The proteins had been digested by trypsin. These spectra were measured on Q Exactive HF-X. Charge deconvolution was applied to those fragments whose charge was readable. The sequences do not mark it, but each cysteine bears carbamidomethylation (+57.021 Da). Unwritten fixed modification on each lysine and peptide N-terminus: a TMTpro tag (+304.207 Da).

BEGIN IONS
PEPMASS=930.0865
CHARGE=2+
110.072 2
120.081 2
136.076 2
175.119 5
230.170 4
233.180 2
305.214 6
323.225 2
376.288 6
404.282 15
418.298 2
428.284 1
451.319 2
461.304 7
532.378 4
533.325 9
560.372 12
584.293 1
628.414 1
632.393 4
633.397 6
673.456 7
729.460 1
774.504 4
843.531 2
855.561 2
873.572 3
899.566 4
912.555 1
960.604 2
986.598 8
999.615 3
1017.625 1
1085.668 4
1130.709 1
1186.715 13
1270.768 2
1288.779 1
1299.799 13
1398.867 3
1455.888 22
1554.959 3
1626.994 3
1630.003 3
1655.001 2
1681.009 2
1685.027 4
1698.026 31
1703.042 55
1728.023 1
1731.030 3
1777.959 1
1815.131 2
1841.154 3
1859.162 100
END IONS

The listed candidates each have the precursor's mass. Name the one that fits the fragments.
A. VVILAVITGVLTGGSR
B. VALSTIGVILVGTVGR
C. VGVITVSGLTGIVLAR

Candidate C: VGVITVSGLTGIVLAR. Matched b and y ions stand at 4 for A, 4 for B and 20 for C.

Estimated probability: 99%
Peaks accounted for: 175.119 = y1, 628.414 = y6, 729.460 = y7, 899.566 = y9, 986.598 = y10, 1085.668 = y11, 1186.715 = y12, 1299.799 = y13, 1398.867 = y14, 1455.888 = y15, 404.282 = b1, 461.304 = b2, 560.372 = b3, 673.456 = b4, 774.504 = b5, 873.572 = b6, 960.604 = b7, 1017.625 = b8, 1130.709 = b9, 1288.779 = b11, 855.561 = b6-H2O, 999.615 = b8-H2O, 1270.768 = b11-H2O, 376.288 = a1, 532.378 = a3, 1859.162 = prec, 305.214 = cleaved tag